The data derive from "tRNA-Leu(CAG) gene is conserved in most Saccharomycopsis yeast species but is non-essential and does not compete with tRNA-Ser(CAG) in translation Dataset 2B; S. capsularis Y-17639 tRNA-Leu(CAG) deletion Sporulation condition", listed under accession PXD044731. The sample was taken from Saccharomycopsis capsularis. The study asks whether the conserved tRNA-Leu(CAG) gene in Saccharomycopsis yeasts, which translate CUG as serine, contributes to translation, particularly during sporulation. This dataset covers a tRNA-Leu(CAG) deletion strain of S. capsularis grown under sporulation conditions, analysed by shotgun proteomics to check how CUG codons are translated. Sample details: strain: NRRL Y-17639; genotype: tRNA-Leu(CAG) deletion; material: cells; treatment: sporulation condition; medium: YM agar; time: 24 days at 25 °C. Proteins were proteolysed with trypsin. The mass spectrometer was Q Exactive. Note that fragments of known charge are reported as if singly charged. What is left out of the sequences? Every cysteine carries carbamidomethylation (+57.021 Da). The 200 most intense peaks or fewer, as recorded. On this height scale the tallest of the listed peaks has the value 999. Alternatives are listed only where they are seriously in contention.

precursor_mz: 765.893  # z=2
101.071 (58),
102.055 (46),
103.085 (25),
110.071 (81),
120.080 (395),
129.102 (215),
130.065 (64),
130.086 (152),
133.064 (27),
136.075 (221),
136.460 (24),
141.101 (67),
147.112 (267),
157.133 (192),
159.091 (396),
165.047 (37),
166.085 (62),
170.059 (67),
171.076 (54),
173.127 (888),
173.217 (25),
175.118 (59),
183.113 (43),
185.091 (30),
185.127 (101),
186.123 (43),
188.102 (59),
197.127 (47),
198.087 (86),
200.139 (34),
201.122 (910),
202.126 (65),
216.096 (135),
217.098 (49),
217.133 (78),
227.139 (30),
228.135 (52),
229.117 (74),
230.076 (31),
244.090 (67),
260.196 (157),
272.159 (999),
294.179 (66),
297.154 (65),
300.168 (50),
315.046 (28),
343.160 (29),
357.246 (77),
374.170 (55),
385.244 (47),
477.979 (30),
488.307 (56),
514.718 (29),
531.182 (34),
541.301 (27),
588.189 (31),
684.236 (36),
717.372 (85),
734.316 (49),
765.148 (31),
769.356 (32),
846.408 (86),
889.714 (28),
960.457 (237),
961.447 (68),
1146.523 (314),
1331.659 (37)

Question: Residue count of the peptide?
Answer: Number of residues: 13.

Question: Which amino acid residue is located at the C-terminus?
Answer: K, that is, lysine.

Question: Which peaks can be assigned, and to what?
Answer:
mz,ion
102.055,imm E
129.102,y1-H2O+
130.086,y1-NH3+
147.112,y1+
157.133,int(IA-CO)
159.091,imm W
173.127,a2+
183.113,b2-H2O+
185.127,int(IA)
201.122,b2+
202.126,b2+ 13C
216.096,int(NE-CO)
217.098,int(NE-CO) 13C
229.117,int(DI)
230.076,int(ND)
244.090,int(NE)
260.196,y2+
272.159,b3+
300.168,int(LW)
357.246,a4+
385.244,b4+
488.307,y4+
717.372,y6+
846.408,y7+
960.457,y8+
1146.523,y9+

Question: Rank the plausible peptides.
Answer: SIALWNENDDILK - confident, 99%

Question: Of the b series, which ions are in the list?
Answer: b2, b3 and b4.

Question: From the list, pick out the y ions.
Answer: y1, y2, y4, y6, y7, y8 and y9.

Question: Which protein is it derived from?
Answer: Mannosyl-oligosaccharide glucosidase (DASC09_063490, A0AAV5QVM8, Saccharomycopsis crataegensis), residues 82 to 94.